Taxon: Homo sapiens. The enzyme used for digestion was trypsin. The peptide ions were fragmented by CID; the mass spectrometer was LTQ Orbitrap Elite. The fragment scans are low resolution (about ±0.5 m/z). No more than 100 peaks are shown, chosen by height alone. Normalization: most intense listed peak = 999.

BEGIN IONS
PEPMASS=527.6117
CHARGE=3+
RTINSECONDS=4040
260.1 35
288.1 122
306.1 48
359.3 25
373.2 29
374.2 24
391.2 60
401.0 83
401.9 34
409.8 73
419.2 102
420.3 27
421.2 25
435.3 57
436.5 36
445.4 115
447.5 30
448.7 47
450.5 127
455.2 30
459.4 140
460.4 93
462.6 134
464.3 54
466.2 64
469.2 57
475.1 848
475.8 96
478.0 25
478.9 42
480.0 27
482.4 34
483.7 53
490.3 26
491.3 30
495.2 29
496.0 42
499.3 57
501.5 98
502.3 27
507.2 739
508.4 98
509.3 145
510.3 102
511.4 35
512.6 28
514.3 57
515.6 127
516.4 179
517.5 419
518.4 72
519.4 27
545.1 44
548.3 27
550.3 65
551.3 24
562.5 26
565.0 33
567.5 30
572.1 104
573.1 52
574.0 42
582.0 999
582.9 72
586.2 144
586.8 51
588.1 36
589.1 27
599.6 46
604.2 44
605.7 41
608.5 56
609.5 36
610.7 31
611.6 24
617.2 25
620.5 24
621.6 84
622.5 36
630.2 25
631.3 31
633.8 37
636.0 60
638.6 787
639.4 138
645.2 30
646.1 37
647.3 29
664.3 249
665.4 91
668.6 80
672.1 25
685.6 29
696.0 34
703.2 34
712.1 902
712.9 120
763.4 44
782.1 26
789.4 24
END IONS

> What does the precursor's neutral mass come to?
In daltons, 1579.813, from (m/z − 1.00728) × 3.

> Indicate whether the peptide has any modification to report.
No modification to report.

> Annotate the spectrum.
y2 or b3-H2O 288.1 | b3 306.1 | b4 419.2 | b4 13C 420.3 | y3 435.3 | b8++ 459.4 | y11+++ 475.1 | b9-H2O++ 507.2 | b9++ 516.4 | y8++ 517.5 | b5 548.3 | y4 550.3 | y4 13C 551.3 | y9++ 582.0 | y10++ 638.6 | y5 664.3 | y5 13C 665.4 | y11++ 712.1 | y6 763.4

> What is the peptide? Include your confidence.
{"GTFLENRVNDFLR": "very high"}

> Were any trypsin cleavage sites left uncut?
1 missed: after R7.

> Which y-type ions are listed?
y3, y4, y5, y6, y8, y9, y10 and y11.

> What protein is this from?
Histone acetyltransferase p300 (EP300, Q09472), residues 1299 to 1311.

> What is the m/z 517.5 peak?
m/z 517.5 is assigned as y8++, that is, the last 8 residues (NRVNDFLR), charge 2+.